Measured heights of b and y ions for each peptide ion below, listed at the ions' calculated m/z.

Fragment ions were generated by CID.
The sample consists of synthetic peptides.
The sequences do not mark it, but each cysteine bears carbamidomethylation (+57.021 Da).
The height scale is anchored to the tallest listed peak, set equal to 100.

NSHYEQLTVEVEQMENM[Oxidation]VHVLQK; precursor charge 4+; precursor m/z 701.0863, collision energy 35
208.799	1	y5^3+
244.166	1	y4^2+
312.695	2	y5^2+
316.127	1	b5^2+
339.141	1	b3
362.229	4	y6^2+
371.862	1	y9^3+
380.156	2	b6^2+
435.747	2	y7^2+
436.698	4	b7^2+
458.229	1	y11^3+
487.222	18	b8^2+
487.324	18	y4
492.768	6	y8^2+
501.243	4	y12^3+
502.204	5	b4
534.266	3	y13^3+
536.757	14	b9^2+
557.290	33	y9^2+
577.280	8	y14^3+
601.278	43	b10^2+
610.303	37	y15^3+
622.810	25	y10^2+
624.383	16	y5
631.247	2	b5
643.985	8	y16^3+
650.812	28	b11^2+
686.839	43	y11^2+
723.451	2	y6
724.366	2	y18^3+
751.361	76	y12^2+
759.306	8	b6
767.380	2	y19^3+
772.340	1	b19^3+
779.363	7	b13^2+
821.735	5	y20^3+
844.883	6	b14^2+
865.416	100	y14^2+
867.421	6	y21^3+
870.487	2	y7
872.390	15	b7
885.744	5	b22^3+
896.432	1	y22^3+
909.404	5	b15^2+
914.950	22	y15^2+
965.474	10	y16^2+
966.426	37	b16^2+
973.437	12	b8
984.530	1	y8
1072.506	5	b9
1113.572	3	y9
1158.007	1	b19^2+
1201.548	3	b10
1207.541	1	b20^2+
1244.613	1	y10

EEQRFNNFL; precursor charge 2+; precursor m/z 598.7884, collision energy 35
259.092	2	b2
272.130	1	b4^2+
279.170	19	y2
387.151	1	b3
393.213	7	y3
459.707	11	b7^2+
469.746	3	y7^2+
507.256	16	y4
533.241	100	b8^2+
543.252	7	b4
654.325	5	y5
690.321	7	b5
804.363	9	b6
810.426	5	y6
918.406	18	b7
938.484	5	y7
1065.475	2	b8
1067.527	1	y8

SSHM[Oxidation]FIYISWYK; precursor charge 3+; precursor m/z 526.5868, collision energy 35
156.569	1	b3^2+
175.071	1	b2
230.086	1	b4^2+
248.631	1	y3^2+
292.147	4	y4^2+
303.621	3	b5^2+
310.176	4	y2
312.130	1	b3
348.689	22	y5^2+
360.163	66	b6^2+
430.221	38	y6^2+
441.694	65	b7^2+
459.166	2	b4
486.763	2	y7^2+
496.255	17	y3
498.236	73	b8^2+
541.752	8	b9^2+
583.287	98	y4
606.234	16	b5
633.815	1	y9^2+
634.792	3	b10^2+
696.372	67	y5
702.344	3	y10^2+
716.324	3	b11^2+
719.318	38	b6
745.860	1	y11^2+
859.435	100	y6
882.381	24	b7
972.519	1	y7
995.466	2	b8
1082.498	1	b9

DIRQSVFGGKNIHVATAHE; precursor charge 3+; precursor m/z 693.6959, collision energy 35
229.106	1	y4^2+
229.118	1	b2
257.143	1	b4^2+
285.119	19	y2
314.158	1	y6^2+
350.193	1	b6^2+
356.156	5	y3
382.688	8	y7^2+
385.219	5	b3
423.727	3	b7^2+
439.230	5	y8^2+
452.238	1	b8^2+
457.204	12	y4
496.251	8	y9^2+
513.278	6	b4
528.241	25	y5
544.796	11	b10^2+
560.299	11	y10^2+
588.810	5	y11^2+
600.310	16	b5
601.817	22	b11^2+
617.320	29	y12^2+
627.310	46	y6
658.359	28	b12^2+
699.378	13	b6
726.889	34	b13^2+
740.389	5	y14^2+
764.369	38	y7
776.423	62	b14^2+
811.942	12	b15^2+
846.447	19	b7
847.934	11	y16^2+
862.466	28	b16^2+
877.453	17	y8
897.984	100	b17^2+
903.468	10	b8
925.985	10	y17^2+
960.490	12	b9
966.514	33	b18^2+
982.527	1	y18^2+
991.496	14	y9
1088.585	11	b10
1119.591	1	y10
1176.612	2	y11
1202.628	2	b11
1233.633	1	y12
1315.712	1	b12
1380.702	1	y13

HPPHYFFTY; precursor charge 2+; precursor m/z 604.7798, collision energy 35
182.081	6	y1
235.119	7	b2
283.129	32	y2
316.651	3	b5^2+
332.172	1	b3
390.185	18	b6^2+
430.197	9	y3
439.198	1	y6^2+
463.719	43	b7^2+
469.231	12	b4
514.243	100	b8^2+
536.250	33	y8^2+
577.266	9	y4
632.294	19	b5
740.329	6	y5
779.362	32	b6
877.388	1	y6
926.431	46	b7
974.441	5	y7
1027.479	8	b8
1071.493	18	y8

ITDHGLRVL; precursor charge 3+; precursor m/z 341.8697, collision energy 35
132.102	5	y1
194.139	1	y3^2+
215.139	3	b2
231.170	1	y2
234.116	2	b4^2+
250.681	1	y4^2+
262.627	1	b5^2+
279.192	1	y5^2+
319.169	5	b6^2+
330.166	3	b3
347.722	6	y6^2+
387.271	2	y3
397.219	1	b7^2+
405.235	27	y7^2+
446.754	12	b8^2+
455.759	100	y8^2+
467.225	1	b4
500.355	1	y4
524.246	1	b5
557.377	2	y5
694.436	1	y6

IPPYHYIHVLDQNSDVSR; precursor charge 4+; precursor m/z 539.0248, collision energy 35
175.119	1	y1
181.113	1	y3^2+
211.144	7	b2
238.627	1	y4^2+
262.151	10	y2
282.143	4	y5^2+
304.663	1	b5^2+
308.197	1	b3
339.164	2	y6^2+
341.180	1	b8^3+
361.219	23	y3
374.203	1	b9^3+
386.195	1	b6^2+
403.194	1	y7^2+
423.878	1	y11^3+
442.737	1	b7^2+
450.240	4	b11^3+
460.707	2	y8^2+
461.572	1	y12^3+
471.260	1	b4
476.246	43	y4
492.926	15	b12^3+
511.266	4	b8^2+
515.927	4	y13^3+
517.249	3	y9^2+
530.940	100	b13^3+
559.951	27	b14^3+
560.801	53	b9^2+
563.278	19	y5
566.783	1	y10^2+
598.293	30	b15^3+
608.319	1	b5
617.343	4	b10^2+
631.316	4	b16^3+
635.313	1	y11^2+
660.327	2	b17^3+
674.856	18	b11^2+
677.321	5	y6
680.669	8	y17^3+
691.855	2	y12^2+
738.885	31	b12^2+
771.382	1	b6
773.386	1	y13^2+
795.907	25	b13^2+
805.380	1	y7
839.423	2	b14^2+
841.916	1	y14^2+
884.466	1	b7
896.936	6	b15^2+
920.407	1	y8
923.448	1	y15^2+
946.471	1	b16^2+
1021.525	1	b8
1120.594	1	b9
1233.678	1	b10
1348.705	1	b11

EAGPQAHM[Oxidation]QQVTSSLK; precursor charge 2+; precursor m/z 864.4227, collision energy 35
258.108	2	b3
260.197	2	y2
347.229	7	y3
355.161	2	b4
434.261	9	y4
483.220	2	b5
519.268	2	y9^2+
535.309	30	y5
547.738	5	b10^2+
554.257	10	b6
587.798	14	y10^2+
597.272	6	b11^2+
623.316	2	y11^2+
634.377	15	y6
647.796	1	b12^2+
687.346	3	y12^2+
691.312	16	b13^2+
691.316	16	b7
734.828	3	b14^2+
735.872	37	y13^2+
762.436	10	y7
764.383	100	y14^2+
791.370	10	b15^2+
799.901	59	y15^2+
838.351	32	b8
890.494	13	y8
966.410	4	b9
1037.530	19	y9
1094.468	3	b10
1174.589	32	y10
1193.537	15	b11
1245.626	22	y11
1294.584	4	b12
1373.684	1	y12
1381.616	2	b13
1468.649	3	b14
1470.737	1	y13

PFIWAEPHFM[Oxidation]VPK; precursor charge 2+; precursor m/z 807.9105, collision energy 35
244.166	6	y2
245.128	10	b2
343.234	3	y3
358.213	17	b3
436.228	1	y7^2+
489.745	1	b8^2+
490.269	4	y4
500.750	9	y8^2+
536.268	3	y9^2+
544.292	11	b4
563.279	1	b9^2+
615.329	22	b5
629.308	12	y10^2+
636.797	1	b10^2+
637.338	8	y5
685.850	36	y11^2+
686.331	36	b11^2+
734.858	3	b12^2+
744.372	46	b6
759.384	6	y12^2+
774.397	7	y6
841.424	5	b7
871.449	100	y7
978.483	6	b8
1000.492	36	y8
1071.529	43	y9
1125.552	7	b9
1257.609	42	y10
1272.587	7	b10
1370.693	8	y11
1371.655	34	b11
1468.708	1	b12
1517.761	1	y12

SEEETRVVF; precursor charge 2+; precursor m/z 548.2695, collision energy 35
166.086	13	y1
217.082	6	b2
265.155	13	y2
311.190	1	y5^2+
346.124	2	b3
364.223	2	y3
366.662	2	b6^2+
375.711	1	y6^2+
416.196	18	b7^2+
440.232	3	y7^2+
465.730	100	b8^2+
475.167	11	b4
520.324	4	y4
576.215	2	b5
621.372	5	y5
732.316	10	b6
750.414	5	y6
831.384	39	b7
879.457	13	y7
930.453	55	b8
1008.500	1	y8

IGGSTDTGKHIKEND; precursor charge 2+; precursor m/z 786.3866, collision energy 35
377.130	6	y3
409.206	2	b9^2+
416.214	1	b5
470.746	1	y8^2+
505.225	57	y4
521.270	3	y9^2+
531.241	43	b6
534.278	8	b11^2+
598.325	38	b12^2+
618.309	28	y5
629.307	6	y11^2+
632.289	10	b7
662.846	35	b13^2+
672.823	15	y12^2+
689.310	9	b8
701.334	38	y13^2+
719.868	51	b14^2+
729.845	100	y14^2+
755.368	83	y6
817.405	30	b9
883.463	8	y7
940.485	24	y8
954.464	12	b10
1041.532	76	y9
1067.548	83	b11
1156.559	12	y10
1195.643	46	b12
1257.607	7	y11
1324.686	3	b13
1458.682	1	y14

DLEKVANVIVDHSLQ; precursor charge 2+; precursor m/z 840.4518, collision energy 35
260.160	2	y2
347.193	3	y3
358.161	12	b3
435.240	5	b8^2+
484.251	28	y4
486.256	10	b4
541.316	2	b10^2+
548.293	1	y10^2+
585.324	48	b5
597.828	2	y11^2+
599.278	50	y5
656.361	28	b6
661.875	31	y12^2+
667.359	22	b12^2+
698.347	61	y6
710.875	67	b13^2+
726.396	17	y13^2+
767.417	100	b14^2+
770.404	14	b7
782.938	41	y14^2+
811.431	96	y7
869.473	36	b8
910.499	26	y8
982.557	38	b9
1024.542	54	y9
1081.625	48	b10
1095.579	100	y10
1194.648	53	y11
1196.652	44	b11
1322.743	5	y12
1333.711	17	b12
1420.743	6	b13
1451.785	1	y13
1533.827	8	b14